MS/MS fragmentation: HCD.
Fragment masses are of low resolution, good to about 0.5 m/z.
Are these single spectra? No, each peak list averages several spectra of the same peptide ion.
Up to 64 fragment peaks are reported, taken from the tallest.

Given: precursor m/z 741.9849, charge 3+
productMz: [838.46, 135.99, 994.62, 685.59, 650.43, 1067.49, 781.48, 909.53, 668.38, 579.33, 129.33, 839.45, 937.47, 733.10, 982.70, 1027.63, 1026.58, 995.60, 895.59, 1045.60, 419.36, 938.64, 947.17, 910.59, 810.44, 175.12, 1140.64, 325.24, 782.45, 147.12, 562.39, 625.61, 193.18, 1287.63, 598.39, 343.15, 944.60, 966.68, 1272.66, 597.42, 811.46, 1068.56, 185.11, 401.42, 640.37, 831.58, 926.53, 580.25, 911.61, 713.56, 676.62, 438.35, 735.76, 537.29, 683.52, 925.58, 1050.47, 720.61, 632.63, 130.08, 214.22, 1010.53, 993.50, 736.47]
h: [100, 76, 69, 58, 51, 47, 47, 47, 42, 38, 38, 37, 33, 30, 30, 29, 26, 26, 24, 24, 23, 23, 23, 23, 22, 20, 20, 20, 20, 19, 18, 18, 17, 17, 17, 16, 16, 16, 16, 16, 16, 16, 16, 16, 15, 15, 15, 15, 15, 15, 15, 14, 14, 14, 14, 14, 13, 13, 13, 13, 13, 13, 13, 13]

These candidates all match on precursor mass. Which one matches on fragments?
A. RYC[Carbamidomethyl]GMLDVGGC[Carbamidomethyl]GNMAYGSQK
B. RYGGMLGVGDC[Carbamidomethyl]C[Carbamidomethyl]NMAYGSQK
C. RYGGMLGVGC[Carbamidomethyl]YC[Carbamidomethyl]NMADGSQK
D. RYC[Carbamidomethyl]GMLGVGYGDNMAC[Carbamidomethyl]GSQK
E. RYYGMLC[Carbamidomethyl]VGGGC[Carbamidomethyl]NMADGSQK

The answer is D. Matches among the b and y ions: 7 for A, 5 for B, 7 for C, 15 for D and 11 for E.

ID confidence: confident, 99%
Ions assigned:
* 129.33 = a1
* 147.12 = y1
* 419.36 = y4
* 537.29 = b4
* 562.39 = y5-NH3
* 579.33 = y5
* 580.25 = y5 13C
* 640.37 = a5
* 650.43 = y6
* 668.38 = b5
* 713.56 = b13-H2O++ or y14-H2O++
* 781.48 = y7 or b6
* 838.46 = b7
* 839.45 = b7 13C
* 895.59 = y8
* 909.53 = a8
* 937.47 = b8
* 938.64 = b8 13C
* 966.68 = b18-H2O++ or a9
* 993.50 = y9-NH3
* 994.62 = b9
* 995.60 = b9 13C
* 1010.53 = y9
* 1050.47 = y10-NH3
* 1067.49 = y10
* 1068.56 = y10 13C
* 1140.64 = b10-NH3
* 1287.63 = y12